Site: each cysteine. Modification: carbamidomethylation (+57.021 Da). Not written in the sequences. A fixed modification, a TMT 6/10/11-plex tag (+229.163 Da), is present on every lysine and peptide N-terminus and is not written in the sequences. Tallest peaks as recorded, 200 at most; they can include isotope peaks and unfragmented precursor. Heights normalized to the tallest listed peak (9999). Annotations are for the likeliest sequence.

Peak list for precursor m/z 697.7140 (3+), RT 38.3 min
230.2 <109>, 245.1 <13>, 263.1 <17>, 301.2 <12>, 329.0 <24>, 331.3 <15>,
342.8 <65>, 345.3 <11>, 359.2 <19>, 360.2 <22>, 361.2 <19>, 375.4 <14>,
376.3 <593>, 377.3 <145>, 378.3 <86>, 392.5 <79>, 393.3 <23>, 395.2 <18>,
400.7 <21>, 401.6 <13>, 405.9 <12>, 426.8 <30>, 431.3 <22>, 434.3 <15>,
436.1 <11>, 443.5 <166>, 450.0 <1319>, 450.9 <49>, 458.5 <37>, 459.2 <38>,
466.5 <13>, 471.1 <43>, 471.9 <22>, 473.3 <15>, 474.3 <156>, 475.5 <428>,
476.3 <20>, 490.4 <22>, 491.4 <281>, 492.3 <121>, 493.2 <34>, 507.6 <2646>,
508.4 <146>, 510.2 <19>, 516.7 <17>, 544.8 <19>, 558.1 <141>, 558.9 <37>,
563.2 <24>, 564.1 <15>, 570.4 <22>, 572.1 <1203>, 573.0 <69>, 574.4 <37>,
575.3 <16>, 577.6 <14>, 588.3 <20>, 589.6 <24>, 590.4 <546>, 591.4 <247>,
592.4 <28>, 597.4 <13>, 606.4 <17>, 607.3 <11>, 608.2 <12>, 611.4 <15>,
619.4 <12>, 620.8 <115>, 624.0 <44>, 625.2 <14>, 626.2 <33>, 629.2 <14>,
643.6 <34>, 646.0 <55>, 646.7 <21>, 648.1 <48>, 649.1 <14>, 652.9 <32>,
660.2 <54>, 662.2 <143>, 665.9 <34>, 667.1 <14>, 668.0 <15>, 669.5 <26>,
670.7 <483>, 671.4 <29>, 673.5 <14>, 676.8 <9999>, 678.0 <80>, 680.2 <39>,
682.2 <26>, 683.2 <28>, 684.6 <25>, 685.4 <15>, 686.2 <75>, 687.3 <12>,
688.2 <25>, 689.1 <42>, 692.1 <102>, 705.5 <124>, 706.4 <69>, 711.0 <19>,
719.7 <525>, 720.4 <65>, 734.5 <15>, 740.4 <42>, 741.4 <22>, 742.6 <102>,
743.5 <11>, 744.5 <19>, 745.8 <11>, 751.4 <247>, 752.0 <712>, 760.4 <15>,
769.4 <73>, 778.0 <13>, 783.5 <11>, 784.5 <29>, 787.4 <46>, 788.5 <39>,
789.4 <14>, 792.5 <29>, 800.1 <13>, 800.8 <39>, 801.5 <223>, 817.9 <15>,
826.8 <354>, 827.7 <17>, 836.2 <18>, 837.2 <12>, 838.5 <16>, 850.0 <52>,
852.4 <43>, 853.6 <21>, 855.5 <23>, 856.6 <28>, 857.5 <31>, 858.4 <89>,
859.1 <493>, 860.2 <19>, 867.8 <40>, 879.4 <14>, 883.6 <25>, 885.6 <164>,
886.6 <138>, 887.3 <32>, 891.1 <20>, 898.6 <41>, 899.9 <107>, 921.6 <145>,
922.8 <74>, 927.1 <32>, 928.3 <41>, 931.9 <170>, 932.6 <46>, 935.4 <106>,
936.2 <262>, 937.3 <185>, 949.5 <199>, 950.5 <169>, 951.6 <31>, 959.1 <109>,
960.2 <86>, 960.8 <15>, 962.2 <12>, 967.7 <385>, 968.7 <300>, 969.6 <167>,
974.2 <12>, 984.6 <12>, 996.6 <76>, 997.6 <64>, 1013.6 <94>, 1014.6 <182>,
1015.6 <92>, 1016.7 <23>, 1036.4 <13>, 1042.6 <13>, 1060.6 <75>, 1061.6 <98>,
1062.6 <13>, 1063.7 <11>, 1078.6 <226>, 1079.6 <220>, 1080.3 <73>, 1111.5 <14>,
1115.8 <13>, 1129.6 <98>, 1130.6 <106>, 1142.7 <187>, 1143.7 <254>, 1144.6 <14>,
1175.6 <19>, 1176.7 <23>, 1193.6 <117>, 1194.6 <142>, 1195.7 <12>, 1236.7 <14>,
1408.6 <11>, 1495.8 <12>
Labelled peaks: 376.3 y1 +K, 491.4 y2 +D, 590.4 y3 +V, 475.5 y6^2 +PM[Oxidation]D, 1078.6 y7 +E, 450.0 b4^2, 507.6 b5^2 +D, 572.1 b6^2 +E, 751.4 b9^2 +PM[Oxidation]D, 377.3 y1 iso1, 492.3 y2 iso1, 591.4 y3 iso1
Peptide: PKVDDEPM[Oxidation]DVDK (prob. 99%)
Molecular formula: C82[13C]12H154N17[15N]3O30S | Precursor error: +1.3 ppm | Matched intensity: 26% | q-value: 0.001 | Organism: Homo sapiens | Neutral mass: 2090.120 Da

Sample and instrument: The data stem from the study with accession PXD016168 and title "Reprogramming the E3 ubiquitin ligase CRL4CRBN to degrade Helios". Sample source (organism): Homo sapiens. Sample conditions: run type: fraction series; strain: Jurkat; material: cells; health: T-cell acute lymphoblastic leukemia cell line; time: 4 hours; tmt channels: vehicle (DMSO) x3, ALV1 1 µM, ALV2 1 µM; fraction: 22. The proteins underwent trypsin digestion. Acquired on Orbitrap Fusion Lumos with CID. Low-resolution MS/MS; allow 0.5 m/z on fragment masses.